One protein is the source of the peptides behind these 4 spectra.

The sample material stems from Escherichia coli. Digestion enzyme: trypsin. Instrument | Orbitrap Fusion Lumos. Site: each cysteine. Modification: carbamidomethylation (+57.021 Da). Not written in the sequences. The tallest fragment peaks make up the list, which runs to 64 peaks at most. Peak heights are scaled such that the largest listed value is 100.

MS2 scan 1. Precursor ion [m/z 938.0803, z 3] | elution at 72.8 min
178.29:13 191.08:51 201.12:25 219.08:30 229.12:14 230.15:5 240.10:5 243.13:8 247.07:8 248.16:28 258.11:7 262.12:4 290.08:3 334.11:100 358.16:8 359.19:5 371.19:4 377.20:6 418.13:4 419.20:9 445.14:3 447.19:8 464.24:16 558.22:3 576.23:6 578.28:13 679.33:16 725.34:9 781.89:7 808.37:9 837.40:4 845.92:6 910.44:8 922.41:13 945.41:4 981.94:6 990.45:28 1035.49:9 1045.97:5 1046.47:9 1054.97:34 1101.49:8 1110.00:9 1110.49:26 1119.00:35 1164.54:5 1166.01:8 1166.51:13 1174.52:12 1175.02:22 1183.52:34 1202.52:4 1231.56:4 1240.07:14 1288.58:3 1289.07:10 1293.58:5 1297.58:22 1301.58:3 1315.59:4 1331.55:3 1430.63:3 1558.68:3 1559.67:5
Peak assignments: [(248.16, "y2 +TK"), (377.20, "y3 +E"), (464.24, "y4 +S"), (578.28, "y5 +N"), (679.33, "y6 +T"), (808.37, "y7 +E"), (922.41, "y8 +N"), (1035.49, "y9 +L"), (1164.54, "y10 +E"), (1293.58, "y11 +E"), (725.34, "y12^2 +R"), (781.89, "y13^2 +L"), (845.92, "y14^2 +Q"), (910.44, "y15^2 +E"), (990.45, "y16^2 +C"), (1054.97, "y17^2 +E"), (1119.00, "y18^2 +Q"), (1183.52, "y19^2 +E"), (1240.07, "y20^2 +L"), (1297.58, "y21^2 +D"), (219.08, "b2 +SM"), (334.11, "b3 +D"), (447.19, "b4 +L"), (576.23, "b5 +E"), (230.15, "y2-H2O"), (359.19, "y3-H2O"), (837.40, "y14-NH3^2"), (981.94, "y16-NH3^2"), (1045.97, "y17-H2O^2"), (1046.47, "y17-NH3^2"), (1110.00, "y18-H2O^2"), (1110.49, "y18-NH3^2"), (1174.52, "y19-H2O^2"), (1231.56, "y20-NH3^2"), (1288.58, "y21-H2O^2"), (1289.07, "y21-NH3^2"), (558.22, "b5-H2O"), (1166.01, "b19-H2O^2"), (191.08, "a2"), (419.20, "a4"), (201.12, "int. DL-CO"), (229.12, "int. DL"), (240.10, "int. EQ-H2O"), (243.13, "int. LE"), (247.07, "int. MD"), (258.11, "int. EQ"), (290.08, "int. EC"), (358.16, "int. DLE"), (371.19, "int. LEQ"), (1166.51, "b19-H2O^2 13C"), (1175.02, "y19-H2O^2 13C")]
Best candidate: SMDLEQECEQLREELNETNSETK (99%)

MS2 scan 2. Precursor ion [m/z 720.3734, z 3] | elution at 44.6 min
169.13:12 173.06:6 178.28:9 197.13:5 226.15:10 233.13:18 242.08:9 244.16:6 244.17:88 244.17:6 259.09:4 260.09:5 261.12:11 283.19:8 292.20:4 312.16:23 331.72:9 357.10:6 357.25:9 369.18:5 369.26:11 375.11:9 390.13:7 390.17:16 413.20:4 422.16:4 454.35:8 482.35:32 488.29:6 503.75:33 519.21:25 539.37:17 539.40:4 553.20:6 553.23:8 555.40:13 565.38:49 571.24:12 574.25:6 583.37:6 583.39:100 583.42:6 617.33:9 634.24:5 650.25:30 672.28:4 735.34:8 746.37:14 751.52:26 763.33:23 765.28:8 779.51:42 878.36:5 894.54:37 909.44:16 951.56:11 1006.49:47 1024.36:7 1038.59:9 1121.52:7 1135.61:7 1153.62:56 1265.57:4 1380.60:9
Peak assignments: [(244.17, "y2 +PK"), (357.25, "y3 +I"), (488.29, "y4 +M"), (617.33, "y5 +E"), (746.37, "y6 +E"), (909.44, "y7 +Y"), (1006.49, "y8 +P"), (503.75, "y8^2"), (1121.52, "y9 +D"), (1265.57, "y11 +GS"), (1380.60, "y12 +D"), (369.26, "b3 +RLV"), (482.35, "b4 +I"), (583.39, "b5 +T"), (292.20, "b5^2"), (779.51, "b7 +PV"), (894.54, "b8 +D"), (951.56, "b9 +G"), (1038.59, "b10 +S"), (1153.62, "b11 +D"), (226.15, "y2-H2O"), (565.38, "b5-H2O"), (283.19, "b5-H2O^2"), (331.72, "b6-H2O^2"), (1135.61, "b11-H2O"), (454.35, "a4"), (555.40, "a5"), (751.52, "a7"), (169.13, "int. PV-CO"), (173.06, "int. DG"), (197.13, "int. PV"), (233.13, "int. PY-CO"), (242.08, "int. DGS-H2O"), (259.09, "int. EE"), (260.09, "int. DGS"), (261.12, "int. PY"), (312.16, "int. PVD"), (369.18, "int. PVDG"), (375.11, "int. DGSD"), (390.13, "int. EEM"), (390.17, "int. PYE"), (413.20, "int. TPVD"), (422.16, "int. YEE"), (519.21, "int. PYEE"), (553.20, "int. YEEM"), (571.24, "int. PVDGSD"), (650.25, "int. PYEEM"), (763.33, "int. PYEEMI")]
Best candidate: RLVITPVDGSDPYEEMIPK (99%)

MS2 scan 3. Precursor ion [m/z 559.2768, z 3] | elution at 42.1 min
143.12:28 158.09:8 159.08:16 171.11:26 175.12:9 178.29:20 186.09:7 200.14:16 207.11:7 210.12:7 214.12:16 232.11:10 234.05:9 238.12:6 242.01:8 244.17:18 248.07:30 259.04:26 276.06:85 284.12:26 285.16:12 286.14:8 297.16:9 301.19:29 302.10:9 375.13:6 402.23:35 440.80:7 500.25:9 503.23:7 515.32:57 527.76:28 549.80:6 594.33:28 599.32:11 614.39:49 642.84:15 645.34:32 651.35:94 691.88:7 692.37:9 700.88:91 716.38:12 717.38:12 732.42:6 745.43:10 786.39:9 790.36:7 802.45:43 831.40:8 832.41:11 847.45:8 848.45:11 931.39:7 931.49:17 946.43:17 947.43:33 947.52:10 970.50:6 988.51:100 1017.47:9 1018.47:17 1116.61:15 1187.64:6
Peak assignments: [(244.17, "y2 +PK"), (301.19, "y3 +G"), (402.23, "y4 +T"), (515.32, "y5 +L"), (614.39, "y6 +V"), (745.43, "y7 +M"), (802.45, "y8 +G"), (931.49, "y9 +E"), (988.51, "y10 +G"), (1116.61, "y11 +K"), (1187.64, "y12 +A"), (594.33, "y12^2"), (651.35, "y13^2 +N"), (700.88, "y14^2 +V"), (276.06, "b2 +DC"), (375.13, "b3 +V"), (931.39, "b9"), (970.50, "y10-H2O"), (549.80, "y11-H2O^2"), (642.84, "y13-NH3^2"), (691.88, "y14-H2O^2"), (692.37, "y14-NH3^2"), (248.07, "a2"), (158.09, "int. NA-CO"), (159.08, "int. TG"), (186.09, "int. NA"), (200.14, "int. AK"), (214.12, "int. VN"), (285.16, "int. VNA")]
Best candidate: DCVNAKGEGMVLTGPK (99%)

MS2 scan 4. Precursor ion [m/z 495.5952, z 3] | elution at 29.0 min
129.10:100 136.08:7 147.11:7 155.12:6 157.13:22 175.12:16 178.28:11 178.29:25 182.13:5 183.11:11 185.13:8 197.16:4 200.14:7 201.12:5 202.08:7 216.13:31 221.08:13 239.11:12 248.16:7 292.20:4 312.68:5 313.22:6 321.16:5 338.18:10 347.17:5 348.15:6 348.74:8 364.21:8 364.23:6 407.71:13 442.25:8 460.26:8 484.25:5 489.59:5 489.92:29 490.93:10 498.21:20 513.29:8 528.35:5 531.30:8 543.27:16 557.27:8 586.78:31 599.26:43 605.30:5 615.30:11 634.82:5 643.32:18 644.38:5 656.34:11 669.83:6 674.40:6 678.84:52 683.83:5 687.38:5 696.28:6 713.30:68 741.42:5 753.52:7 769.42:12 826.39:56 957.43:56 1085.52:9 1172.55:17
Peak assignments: [(175.12, "y1 +R"), (338.18, "y2 +Y"), (498.21, "y3 +C"), (599.26, "y4 +T"), (713.30, "y5 +N"), (826.39, "y6 +L"), (957.43, "y7 +M"), (1085.52, "y8 +K"), (543.27, "y8^2"), (1172.55, "y9 +S"), (586.78, "y9^2"), (643.32, "y10^2 +I"), (678.84, "y11^2 +A"), (200.14, "b2 +KA"), (313.22, "b3 +I"), (528.35, "b5 +SK"), (321.16, "y2-NH3"), (696.28, "y5-NH3"), (348.15, "y5-H2O^2"), (669.83, "y11-H2O^2"), (182.13, "b2-H2O"), (183.11, "b2-NH3"), (489.59, "parent-H2O^3"), (489.92, "parent-NH3^3"), (157.13, "int. AI-CO"), (185.13, "int. AI"), (201.12, "int. IS"), (216.13, "int. SK"), (347.17, "int. SKM"), (460.26, "int. ISKM"), (136.08, "imm(Y)")]
Best candidate: KAISKMLNTCYR (99%)

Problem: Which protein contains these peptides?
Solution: DNA-directed RNA polymerase subunit beta' (rpoC, P0A8T8).

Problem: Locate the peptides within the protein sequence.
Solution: SMDLEQECEQLREELNETNSETK (191-213), DCVNAKGEGMVLTGPK (516-531), KAISKMLNTCYR (599-610), RLVITPVDGSDPYEEMIPK (1174-1192).

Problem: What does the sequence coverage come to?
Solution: The peptides include 70 of the 1407 residues of the protein (5%).